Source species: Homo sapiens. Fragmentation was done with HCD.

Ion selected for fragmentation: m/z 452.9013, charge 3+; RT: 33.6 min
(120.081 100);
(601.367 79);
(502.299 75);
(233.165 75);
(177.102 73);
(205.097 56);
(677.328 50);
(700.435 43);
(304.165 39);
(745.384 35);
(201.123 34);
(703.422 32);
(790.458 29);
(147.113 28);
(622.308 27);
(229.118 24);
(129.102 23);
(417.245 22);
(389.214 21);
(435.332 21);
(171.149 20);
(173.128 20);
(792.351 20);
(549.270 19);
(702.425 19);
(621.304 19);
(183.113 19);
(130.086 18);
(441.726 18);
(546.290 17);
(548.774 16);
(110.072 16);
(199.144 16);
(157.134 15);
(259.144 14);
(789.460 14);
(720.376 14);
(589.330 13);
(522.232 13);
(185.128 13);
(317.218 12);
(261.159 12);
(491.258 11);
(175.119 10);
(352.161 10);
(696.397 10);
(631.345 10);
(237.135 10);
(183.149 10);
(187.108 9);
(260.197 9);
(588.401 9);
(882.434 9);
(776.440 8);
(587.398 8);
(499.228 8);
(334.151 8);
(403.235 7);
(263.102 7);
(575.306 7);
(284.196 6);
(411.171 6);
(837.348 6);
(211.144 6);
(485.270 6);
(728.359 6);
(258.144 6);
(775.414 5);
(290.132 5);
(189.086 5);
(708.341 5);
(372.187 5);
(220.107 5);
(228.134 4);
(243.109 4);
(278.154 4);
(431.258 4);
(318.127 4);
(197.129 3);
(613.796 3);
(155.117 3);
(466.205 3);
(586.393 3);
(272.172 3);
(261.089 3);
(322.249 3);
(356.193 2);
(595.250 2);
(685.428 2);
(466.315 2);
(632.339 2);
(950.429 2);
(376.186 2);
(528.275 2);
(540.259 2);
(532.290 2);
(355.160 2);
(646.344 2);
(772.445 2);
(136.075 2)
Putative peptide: LFDVHNEANGIK (very high, 99%)
PTMs: none
Error: -1.0 ppm
Intensity explained: 35%
Backbone bonds with an ion: 11 of 11
Fragment matches: 110.072: imm(H) | 120.081: imm(F) | 129.102: y1-H2O | 130.086: y1-NH3 | 147.113: y1 | 233.165: a2 | 243.109: internal ANG | 260.197: y2 | 261.159: b2 | 317.218: y3 | 352.161: internal DVH | 356.193: internal ANGI | 376.186: b3 | 431.258: y4 | 441.726: y8^2 | 466.205: internal DVHN | 485.270: y5-NH3 | 491.258: y9^2 | 499.228: internal FDVH | 502.299: y5 | 548.774: y10^2 | 613.796: y11-NH3^2 | 622.308: y11^2 | 631.345: y6 | 708.341: b6-H2O | 728.359: y7-NH3 | 745.384: y7 | 882.434: y8